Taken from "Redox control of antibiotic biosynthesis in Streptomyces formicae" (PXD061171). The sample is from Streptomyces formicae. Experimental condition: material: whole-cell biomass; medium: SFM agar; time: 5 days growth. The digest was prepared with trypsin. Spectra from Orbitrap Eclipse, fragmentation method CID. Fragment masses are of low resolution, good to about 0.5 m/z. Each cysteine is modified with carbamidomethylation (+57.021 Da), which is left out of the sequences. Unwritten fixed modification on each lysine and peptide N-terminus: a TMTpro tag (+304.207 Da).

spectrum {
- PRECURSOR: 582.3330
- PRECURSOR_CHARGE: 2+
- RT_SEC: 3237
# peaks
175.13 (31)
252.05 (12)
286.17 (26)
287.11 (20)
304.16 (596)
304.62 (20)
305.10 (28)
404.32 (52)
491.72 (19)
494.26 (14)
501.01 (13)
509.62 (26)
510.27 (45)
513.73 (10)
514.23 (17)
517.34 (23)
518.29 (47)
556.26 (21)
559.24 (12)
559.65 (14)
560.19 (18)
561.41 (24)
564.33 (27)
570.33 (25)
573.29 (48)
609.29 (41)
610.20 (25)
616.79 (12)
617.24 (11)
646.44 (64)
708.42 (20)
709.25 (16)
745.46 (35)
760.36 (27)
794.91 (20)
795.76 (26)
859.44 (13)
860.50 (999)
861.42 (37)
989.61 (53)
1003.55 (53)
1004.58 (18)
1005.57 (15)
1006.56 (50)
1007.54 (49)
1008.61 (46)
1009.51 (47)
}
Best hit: VIEVDER, near certain, 99%
Calculated mass: 1162.6518 Da
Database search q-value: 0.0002
Source protein: 5-oxoprolinase (KY5_1131c, A0A291Q354)
Location: 132-138
Organism: Streptomyces formicae
Precursor neutral mass: 1162.651 Da
Residues the ladder does not order: none
Assigned peaks:
175.13: y1
286.17: y2-H2O
304.16: y2
404.32: b1
517.34: b2
518.29: y4
646.44: b3
745.46: b4
760.36: y6
860.50: b5
861.42: b5+i
989.61: b6